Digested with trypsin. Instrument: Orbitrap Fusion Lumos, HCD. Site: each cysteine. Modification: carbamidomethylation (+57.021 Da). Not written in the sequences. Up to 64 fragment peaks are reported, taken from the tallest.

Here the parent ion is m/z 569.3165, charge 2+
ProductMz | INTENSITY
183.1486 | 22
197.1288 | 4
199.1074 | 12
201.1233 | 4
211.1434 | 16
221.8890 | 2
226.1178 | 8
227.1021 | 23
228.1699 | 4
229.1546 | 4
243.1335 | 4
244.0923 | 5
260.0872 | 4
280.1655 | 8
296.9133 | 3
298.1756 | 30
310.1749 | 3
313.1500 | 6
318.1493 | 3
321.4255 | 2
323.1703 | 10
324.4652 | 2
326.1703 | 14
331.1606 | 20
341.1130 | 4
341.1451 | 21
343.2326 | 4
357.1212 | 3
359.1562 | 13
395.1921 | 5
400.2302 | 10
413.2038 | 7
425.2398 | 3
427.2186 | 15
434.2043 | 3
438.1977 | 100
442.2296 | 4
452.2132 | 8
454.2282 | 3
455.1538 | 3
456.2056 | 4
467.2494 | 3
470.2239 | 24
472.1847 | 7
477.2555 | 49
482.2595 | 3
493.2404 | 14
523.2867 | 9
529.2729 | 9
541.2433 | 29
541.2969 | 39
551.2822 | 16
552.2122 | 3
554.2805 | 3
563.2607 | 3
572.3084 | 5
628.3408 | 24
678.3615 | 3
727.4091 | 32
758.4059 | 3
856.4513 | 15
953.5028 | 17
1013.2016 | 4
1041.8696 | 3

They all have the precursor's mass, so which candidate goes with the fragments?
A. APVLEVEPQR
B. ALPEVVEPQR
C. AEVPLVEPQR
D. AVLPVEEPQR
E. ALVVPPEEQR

Answer: B (ALPEVVEPQR). b and y ions matched to peaks: 3 for A, 7 for B, 3 for C, 2 for D and 2 for E.

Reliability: secure
Annotation: 477.26 y8++, 727.41 y6+, 628.34 y5+, 953.50 y8+, 856.45 y7+, 326.17 int PEV, 400.23 y3+, 529.27 y4+, 425.24 int PEVV, 554.28 int PEVVE, 454.23 int VEPQ